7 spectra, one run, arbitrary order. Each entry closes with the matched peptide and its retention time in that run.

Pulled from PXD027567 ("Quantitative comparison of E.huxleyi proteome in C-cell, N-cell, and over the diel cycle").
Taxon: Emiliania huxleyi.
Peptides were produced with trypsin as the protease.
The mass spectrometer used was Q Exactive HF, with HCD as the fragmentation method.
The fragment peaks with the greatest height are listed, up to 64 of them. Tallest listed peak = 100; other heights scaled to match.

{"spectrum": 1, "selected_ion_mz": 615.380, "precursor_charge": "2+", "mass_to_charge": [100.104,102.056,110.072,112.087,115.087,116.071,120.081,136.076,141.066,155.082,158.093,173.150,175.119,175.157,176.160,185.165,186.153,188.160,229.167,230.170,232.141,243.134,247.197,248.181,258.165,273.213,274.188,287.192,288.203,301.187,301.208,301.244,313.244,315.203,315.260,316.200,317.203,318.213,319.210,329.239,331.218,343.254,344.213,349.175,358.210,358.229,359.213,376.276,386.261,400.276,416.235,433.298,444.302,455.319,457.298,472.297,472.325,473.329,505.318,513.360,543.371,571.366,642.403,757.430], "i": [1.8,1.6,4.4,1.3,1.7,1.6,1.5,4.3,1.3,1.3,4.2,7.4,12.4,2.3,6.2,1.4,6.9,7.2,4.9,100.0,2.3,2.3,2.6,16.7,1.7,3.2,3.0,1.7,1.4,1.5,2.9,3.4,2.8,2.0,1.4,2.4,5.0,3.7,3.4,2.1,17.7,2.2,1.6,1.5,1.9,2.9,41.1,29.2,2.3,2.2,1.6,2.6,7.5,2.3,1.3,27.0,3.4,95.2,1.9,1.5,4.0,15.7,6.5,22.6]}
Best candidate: [TMT6plex]-ELVADPK[TMT6plex]
Reliability: 0.98
Labelled peaks:
ion	m/z
E immonium	102.056
whole tag	230.170
a1	331.218
b1	359.213
y1	376.276
a2	444.302
y2-H2O	455.319
b2	472.297
y2	473.329
a3	543.371
b3	571.366
b4	642.403
b5	757.430
Retention time: 75.3 min

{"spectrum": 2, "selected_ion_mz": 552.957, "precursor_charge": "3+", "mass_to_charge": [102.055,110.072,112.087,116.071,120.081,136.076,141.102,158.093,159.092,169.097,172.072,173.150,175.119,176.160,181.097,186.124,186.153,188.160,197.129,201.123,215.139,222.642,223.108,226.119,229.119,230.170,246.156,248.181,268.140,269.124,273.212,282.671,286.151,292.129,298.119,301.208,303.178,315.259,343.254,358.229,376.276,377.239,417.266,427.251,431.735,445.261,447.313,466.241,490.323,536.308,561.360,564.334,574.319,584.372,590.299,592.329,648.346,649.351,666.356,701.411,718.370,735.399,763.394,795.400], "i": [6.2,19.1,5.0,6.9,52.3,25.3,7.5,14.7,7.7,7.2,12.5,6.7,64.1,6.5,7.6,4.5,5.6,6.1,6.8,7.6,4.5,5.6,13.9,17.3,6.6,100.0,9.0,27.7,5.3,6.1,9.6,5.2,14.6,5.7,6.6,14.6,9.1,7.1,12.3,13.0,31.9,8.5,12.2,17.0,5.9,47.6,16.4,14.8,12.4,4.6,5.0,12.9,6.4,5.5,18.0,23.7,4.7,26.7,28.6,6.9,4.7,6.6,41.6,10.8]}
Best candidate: [TMT6plex]-AGSFGNVELSYQR
Reliability: 0.99
Labelled peaks:
ion	m/z
E immonium	102.055
R-NH3 immonium	112.087
F immonium	120.081
Y immonium	136.076
y1-NH3	158.093
int(GN)	172.072
y1	175.119
int(LS)	201.123
int(VE)	229.119
whole tag	230.170
a1	273.212
y2-NH3	286.151
int(YQ)	292.129
b1	301.208
y2	303.178
b2	358.229
a3	417.266
b3-H2O	427.251
b3	445.261
y3	466.241
a4	564.334
b4-H2O	574.319
b4	592.329
y5-H2O	648.346
b5	649.351
y5	666.356
a6	735.399
b6	763.394
y6	795.400
Retention time: 119.4 min

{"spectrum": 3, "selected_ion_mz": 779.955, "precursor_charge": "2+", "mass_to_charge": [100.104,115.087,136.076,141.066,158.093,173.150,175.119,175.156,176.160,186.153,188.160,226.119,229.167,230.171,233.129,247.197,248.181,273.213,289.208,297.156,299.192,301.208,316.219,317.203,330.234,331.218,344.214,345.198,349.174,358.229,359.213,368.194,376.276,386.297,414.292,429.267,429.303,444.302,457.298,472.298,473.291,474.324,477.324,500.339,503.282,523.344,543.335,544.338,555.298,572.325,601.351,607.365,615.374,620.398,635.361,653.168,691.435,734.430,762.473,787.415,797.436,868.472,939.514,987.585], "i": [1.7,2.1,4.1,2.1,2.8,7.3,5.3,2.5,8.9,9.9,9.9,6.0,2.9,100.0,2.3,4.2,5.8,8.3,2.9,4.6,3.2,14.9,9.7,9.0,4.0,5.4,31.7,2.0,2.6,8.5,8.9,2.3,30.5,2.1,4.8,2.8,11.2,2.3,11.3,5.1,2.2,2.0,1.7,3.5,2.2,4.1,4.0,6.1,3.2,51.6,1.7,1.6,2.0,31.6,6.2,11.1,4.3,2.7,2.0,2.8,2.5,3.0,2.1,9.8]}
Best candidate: [TMT6plex]-NLDPQAAPFK[TMT6plex]
Reliability: 0.99
Labelled peaks:
ion	m/z
int(PQ)	226.119
whole tag	230.171
int(PQA)	297.156
a1	316.219
b1	344.214
int(PQAA)	368.194
y1	376.276
a2	429.303
b2	457.298
y2	523.344
b3-NH3	555.298
b3	572.325
y3	620.398
y4	691.435
y5	762.473
b5	797.436
b6	868.472
b7	939.514
y7	987.585
Retention time: 123.3 min

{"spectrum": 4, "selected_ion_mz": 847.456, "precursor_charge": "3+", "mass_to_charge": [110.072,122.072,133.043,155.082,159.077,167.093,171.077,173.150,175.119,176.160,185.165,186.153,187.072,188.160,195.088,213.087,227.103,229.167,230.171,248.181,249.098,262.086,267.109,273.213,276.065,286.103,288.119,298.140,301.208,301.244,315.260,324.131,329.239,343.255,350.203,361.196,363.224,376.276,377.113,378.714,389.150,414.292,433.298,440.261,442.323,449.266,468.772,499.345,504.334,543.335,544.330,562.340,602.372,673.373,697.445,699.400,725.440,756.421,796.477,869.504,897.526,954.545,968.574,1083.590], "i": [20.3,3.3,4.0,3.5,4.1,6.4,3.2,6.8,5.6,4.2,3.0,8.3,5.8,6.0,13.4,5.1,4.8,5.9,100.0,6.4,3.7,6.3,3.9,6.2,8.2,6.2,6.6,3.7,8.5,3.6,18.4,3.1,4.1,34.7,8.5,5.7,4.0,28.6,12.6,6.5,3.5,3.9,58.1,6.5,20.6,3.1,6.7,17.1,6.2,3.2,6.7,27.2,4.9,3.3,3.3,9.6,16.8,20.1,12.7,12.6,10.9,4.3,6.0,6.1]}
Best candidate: [TMT6plex]-IVGPEATGETC[Carbamidomethyl]DIVIGHEGK[TMT6plex]
Reliability: 0.99
Labelled peaks:
ion	m/z
H immonium	110.072
C(cam) immonium	133.043
int(GP)	155.082
int(TG)	159.077
int(GH-CO)	167.093
int(GE)	187.072
int(GH)	195.088
int(PE)	227.103
whole tag	230.171
int(HE-H2O)	249.098
int(TC[Carbamidomethyl])	262.086
int(HE)	267.109
int(C[Carbamidomethyl]D)	276.065
int(TGE)	288.119
int(PEA)	298.140
a1	315.260
int(GHE)	324.131
b1	343.255
y4²⁺	350.203
y1	376.276
int(TC[Carbamidomethyl]D)	377.113
y5²⁺	378.714
int(C[Carbamidomethyl]DI)	389.150
y2	433.298
b2	442.323
b3	499.345
y3-H2O	544.330
y3	562.340
a5	697.445
y4	699.400
b5	725.440
y5	756.421
b6	796.477
y6	869.504
b7	897.526
b8	954.545
y7	968.574
b9	1083.590
Retention time: 144.8 min

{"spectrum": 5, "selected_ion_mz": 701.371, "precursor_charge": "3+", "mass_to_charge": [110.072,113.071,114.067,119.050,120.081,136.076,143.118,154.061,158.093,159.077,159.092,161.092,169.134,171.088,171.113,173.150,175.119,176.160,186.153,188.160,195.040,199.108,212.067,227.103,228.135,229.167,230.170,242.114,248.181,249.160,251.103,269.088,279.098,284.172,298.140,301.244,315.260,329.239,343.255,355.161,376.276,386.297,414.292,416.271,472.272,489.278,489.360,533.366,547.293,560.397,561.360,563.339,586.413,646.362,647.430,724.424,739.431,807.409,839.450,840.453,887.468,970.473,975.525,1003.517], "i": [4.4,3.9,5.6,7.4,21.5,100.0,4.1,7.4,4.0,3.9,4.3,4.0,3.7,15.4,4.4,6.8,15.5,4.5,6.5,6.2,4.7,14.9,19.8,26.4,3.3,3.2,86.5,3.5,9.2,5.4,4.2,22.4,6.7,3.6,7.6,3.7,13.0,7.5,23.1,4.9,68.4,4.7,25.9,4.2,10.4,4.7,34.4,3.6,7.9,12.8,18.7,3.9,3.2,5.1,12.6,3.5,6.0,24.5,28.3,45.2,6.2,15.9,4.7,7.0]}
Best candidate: [TMT6plex]-VSFEDYPEAGMSALK[TMT6plex]
Reliability: 0.99
Labelled peaks:
ion	m/z
F immonium	120.081
Y immonium	136.076
whole tag	230.170
int(PEA)	298.140
a1	301.244
b1	329.239
int(PEAG)	355.161
y1	376.276
b2	416.271
y2	489.360
y3	560.397
b3	563.339
y4	647.430
b5	807.409
b6	970.473
Retention time: 186.4 min

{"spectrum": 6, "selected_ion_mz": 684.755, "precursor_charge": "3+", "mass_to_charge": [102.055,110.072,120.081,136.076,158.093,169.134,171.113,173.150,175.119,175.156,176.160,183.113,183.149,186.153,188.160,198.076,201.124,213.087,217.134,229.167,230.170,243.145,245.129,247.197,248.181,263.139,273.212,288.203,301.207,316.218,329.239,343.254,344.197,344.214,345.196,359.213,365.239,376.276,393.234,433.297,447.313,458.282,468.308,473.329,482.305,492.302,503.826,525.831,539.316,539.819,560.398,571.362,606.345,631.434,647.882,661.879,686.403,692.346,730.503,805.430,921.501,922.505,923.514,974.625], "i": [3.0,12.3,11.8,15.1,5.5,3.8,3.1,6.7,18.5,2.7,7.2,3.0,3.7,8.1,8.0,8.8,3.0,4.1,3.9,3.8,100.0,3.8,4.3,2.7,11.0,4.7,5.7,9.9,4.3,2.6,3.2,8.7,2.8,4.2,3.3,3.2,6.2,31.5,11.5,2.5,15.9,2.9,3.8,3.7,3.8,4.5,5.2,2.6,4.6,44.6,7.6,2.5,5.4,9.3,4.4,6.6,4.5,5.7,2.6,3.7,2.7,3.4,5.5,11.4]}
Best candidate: [TMT6plex]-YVNK[TMT6plex]DPFVALAK[TMT6plex]
Reliability: 0.99
Labelled peaks:
ion	m/z
F immonium	120.081
Y immonium	136.076
whole tag	230.170
y4²⁺	316.218
int(PFV)	344.197
a1	365.239
y1	376.276
b1	393.234
y2	447.313
b4²⁺	482.305
b2	492.302
b5²⁺	539.819
y3	560.398
b3	606.345
y4	631.434
b7²⁺	661.879
int(VNK[TMT6plex]D)	686.403
y5	730.503
y7	974.625
Retention time: 169.7 min

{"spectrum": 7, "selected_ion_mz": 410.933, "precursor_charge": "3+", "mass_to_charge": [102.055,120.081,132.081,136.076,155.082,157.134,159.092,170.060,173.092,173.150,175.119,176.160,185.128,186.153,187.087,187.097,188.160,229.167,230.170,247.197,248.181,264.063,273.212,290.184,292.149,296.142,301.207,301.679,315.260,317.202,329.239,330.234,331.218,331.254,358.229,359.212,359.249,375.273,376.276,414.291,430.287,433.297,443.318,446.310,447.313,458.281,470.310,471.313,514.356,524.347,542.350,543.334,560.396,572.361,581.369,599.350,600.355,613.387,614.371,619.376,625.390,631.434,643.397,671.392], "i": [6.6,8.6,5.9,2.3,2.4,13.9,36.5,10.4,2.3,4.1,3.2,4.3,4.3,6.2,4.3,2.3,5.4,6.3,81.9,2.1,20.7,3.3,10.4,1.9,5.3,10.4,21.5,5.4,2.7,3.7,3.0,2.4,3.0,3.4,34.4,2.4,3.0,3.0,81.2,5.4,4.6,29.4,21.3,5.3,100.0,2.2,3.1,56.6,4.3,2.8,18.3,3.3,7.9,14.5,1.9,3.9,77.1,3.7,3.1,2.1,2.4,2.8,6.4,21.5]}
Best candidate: [TMT6plex]-AGLEALAK[TMT6plex]
Reliability: 0.99
Labelled peaks:
ion	m/z
E immonium	102.055
int(AL-CO)	157.134
int(AL)	185.128
whole tag	230.170
a1	273.212
b1	301.207
a2	330.234
b2	358.229
y1-NH3	359.249
y1	376.276
y2-NH3	430.287
a3	443.318
y2	447.313
b3	471.313
y3	560.396
a4	572.361
b4	600.355
y4	631.434
a5	643.397
b5	671.392
Retention time: 113.0 min